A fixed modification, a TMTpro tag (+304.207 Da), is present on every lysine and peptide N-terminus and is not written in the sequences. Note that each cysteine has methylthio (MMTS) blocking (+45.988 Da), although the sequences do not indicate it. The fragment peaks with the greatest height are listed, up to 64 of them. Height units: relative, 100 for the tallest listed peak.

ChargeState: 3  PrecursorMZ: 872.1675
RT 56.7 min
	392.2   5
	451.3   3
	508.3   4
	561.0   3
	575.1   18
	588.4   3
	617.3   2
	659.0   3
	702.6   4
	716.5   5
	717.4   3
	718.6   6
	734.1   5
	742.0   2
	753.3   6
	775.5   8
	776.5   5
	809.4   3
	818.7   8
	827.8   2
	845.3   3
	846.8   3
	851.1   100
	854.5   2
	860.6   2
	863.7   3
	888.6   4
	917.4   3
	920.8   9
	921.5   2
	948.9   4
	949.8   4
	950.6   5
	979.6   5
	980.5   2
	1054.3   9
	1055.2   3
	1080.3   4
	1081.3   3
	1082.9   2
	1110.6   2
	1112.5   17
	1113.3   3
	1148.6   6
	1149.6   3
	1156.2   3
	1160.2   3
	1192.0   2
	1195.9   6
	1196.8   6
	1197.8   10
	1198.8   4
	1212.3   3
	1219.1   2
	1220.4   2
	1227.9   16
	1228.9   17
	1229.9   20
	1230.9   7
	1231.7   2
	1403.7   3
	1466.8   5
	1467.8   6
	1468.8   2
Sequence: SPQVKPASTMGM(+15.99)GPLGK
Probability: 0.98
Not ruled out: none close
Modifications: oxidation on M12
Source protein: Treacle protein (TCOF1, Q13428)
Residues: 503-519
Residues whose order the peaks leave open: P2-V4, P6-A7, G11-M12, P14-L15
Interpreted peaks:
  392.2 b1
  451.3 y1
  508.3 y2
  575.1 b5++
  659.0 b7++
  702.6 b8++
  716.5 b4
  717.4 b4 M+1
  718.6 y4
  734.1 y12++
  775.5 y5
  776.5 y5 M+1
  818.7 b10++
  920.8 b12++
  979.6 y7
  980.5 y7 M+1
  1054.3 b15++
  1110.6 y8
  1112.5 y16++
  1148.6 b5
  1149.6 b5 M+1
  1227.9 b6-H2O
  1228.9 b6-NH3
  1466.8 y12
  1467.8 y12 M+1

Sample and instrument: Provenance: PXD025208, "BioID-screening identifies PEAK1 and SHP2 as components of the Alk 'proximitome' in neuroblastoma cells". Sample species: Homo sapiens. Sample details: strain: neuroblastoma cell line expressing inducible ALK-BirA*; material: cells; extract: streptavidin pull-down of biotinylated proteins. Peptides were generated by digestion with trypsin. Measured on Orbitrap Fusion Lumos (CID). Fragment masses are of low resolution, good to about 0.5 m/z.